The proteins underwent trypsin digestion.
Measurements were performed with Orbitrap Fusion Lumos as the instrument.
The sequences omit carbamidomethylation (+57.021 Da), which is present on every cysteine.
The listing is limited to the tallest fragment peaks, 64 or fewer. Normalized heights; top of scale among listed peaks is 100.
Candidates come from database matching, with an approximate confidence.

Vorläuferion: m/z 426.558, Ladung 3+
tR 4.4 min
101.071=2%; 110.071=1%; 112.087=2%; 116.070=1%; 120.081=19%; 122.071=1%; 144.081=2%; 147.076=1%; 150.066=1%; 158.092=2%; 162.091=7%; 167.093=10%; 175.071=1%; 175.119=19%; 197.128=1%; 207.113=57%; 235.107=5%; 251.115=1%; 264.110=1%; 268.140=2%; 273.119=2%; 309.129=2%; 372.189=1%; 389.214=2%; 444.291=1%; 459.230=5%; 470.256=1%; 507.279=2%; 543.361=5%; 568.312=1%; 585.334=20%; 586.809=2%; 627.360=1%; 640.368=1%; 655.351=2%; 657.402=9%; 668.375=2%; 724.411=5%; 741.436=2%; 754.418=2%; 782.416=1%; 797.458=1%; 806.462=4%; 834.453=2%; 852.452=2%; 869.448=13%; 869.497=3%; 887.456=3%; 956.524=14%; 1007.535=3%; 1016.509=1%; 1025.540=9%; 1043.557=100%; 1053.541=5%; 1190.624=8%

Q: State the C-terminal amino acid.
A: Arginine [R].

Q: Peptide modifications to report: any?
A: The answer is no.

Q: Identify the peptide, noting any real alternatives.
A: SFSSQRPVVDR
Posterior probability: 99%

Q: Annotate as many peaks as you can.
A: {"y9": 1043.557, "a2": 207.113, "y5": 585.334, "y1": 175.119, "F immonium": 120.081, "y8": 956.524, "y9-18": 1025.540, "y10": 1190.624, "y6-17": 724.411, "int. SSQR": 459.230, "b2": 235.107, "y7": 869.497, "y2-17": 273.119, "Q immonium": 101.071, "y3": 389.214, "y1-17": 158.092, "R-17 immonium": 112.087, "y10-18^2+": 586.809, "y6": 741.436, "int. SS-28": 147.076, "y5-17": 568.312, "y8-17^2+": 470.256, "y3-17": 372.189, "int. SS": 175.071, "int. PV": 197.128}

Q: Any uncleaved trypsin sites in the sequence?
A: Count: 0.